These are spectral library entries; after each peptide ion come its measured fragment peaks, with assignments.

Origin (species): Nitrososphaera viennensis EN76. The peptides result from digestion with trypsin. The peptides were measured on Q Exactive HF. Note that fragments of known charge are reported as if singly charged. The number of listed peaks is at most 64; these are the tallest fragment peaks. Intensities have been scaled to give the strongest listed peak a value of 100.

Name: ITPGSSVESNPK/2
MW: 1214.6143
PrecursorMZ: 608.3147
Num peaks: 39
84.081 1 immonium K-17
86.097 9 immonium L/I
127.087 2 int PG-28
129.102 2 y1-18
142.123 4
147.113 1 y1
155.081 8 int PG
158.964 2
187.144 12 a2
215.139 8 b2
226.155 1 y2-18
239.095 1
242.113 4 int PGS
244.165 5 y2
311.135 2
329.145 2 int PGSS
358.209 1 y3
358.252 1
410.203 2
415.207 1 y8-18(2+)
428.213 1 y4-17
445.240 5 y4
557.256 2 y5-17
574.283 6 y5
673.351 4 y6
732.361 2
740.320 1
758.330 3
760.383 5 y7
803.399 3
847.414 10 y8
886.423 1 y9-18
904.436 19 y9
965.465 2
983.478 13 y10-18
1001.489 100 y10
1102.536 5 y11
1149.566 4
1216.530 2
How sure: 99%

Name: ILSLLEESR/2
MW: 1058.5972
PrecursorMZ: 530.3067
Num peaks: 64
74.061 1
84.045 2 immonium E-18
84.081 2
86.097 87 immonium L/I
100.478 1
101.389 1
102.055 2 immonium E
112.087 1 immonium R-17
115.087 1
120.081 6
129.052 2
129.102 4
136.076 4
147.112 2
158.092 2 y1-17
158.964 9
169.389 1
173.128 7 int LS-28
175.119 6 y1
185.056 1
185.165 2
186.946 1
187.144 2
199.144 5
199.181 48 a2
201.123 10 int LS
210.677 5
211.144 2
213.159 2
213.711 2
215.139 2 int LE-28
216.098 2
227.175 22 b2
229.119 2
233.150 2
243.134 2 int LE
245.125 1 y2-17
262.151 7 y2
280.911 3
296.197 8 b3-18
298.212 2
298.921 10
314.207 8 b3
315.129 2
327.807 2
391.193 4 y3
394.253 1
394.874 2
394.904 6
399.295 2
409.280 2 b4-18
415.843 3
432.220 2
433.854 4
435.851 3
458.255 2
511.760 6
520.235 14 y4
633.320 25 y5
640.416 2
746.401 11 y6
833.436 100 y7
834.297 2
946.518 12 y8
How sure: 99%

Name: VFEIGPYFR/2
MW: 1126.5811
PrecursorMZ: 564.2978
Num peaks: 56
80.949 5
84.045 5 immonium E-18
86.097 31 immonium L/I
91.058 13
95.865 4
102.055 8 immonium E
115.778 5
116.625 5
118.972 6
120.081 98 immonium F
129.102 12
136.075 5 immonium Y
158.964 89
167.056 21
171.112 5 int IG
171.430 5
175.119 10 y1
189.863 4
210.995 15
215.139 7
219.149 91 a2
219.161 7
224.322 5
228.579 5
239.516 5
247.144 64 b2
249.124 9 int FE-28
277.118 16 int FE
306.829 5
314.935 5
324.823 5
331.195 6
332.858 7
332.949 20
333.997 6
358.180 5
374.933 4
376.186 30 b3
389.981 5
402.874 5
443.848 5
450.824 9
450.861 7
463.298 6
472.870 6
475.004 6
476.002 19
527.731 7
582.302 23 y4
622.302 6 y5-17
639.324 96 y5
688.599 5
752.407 71 y6
864.440 7
881.450 100 y7
1028.516 23 y8
How sure: 99%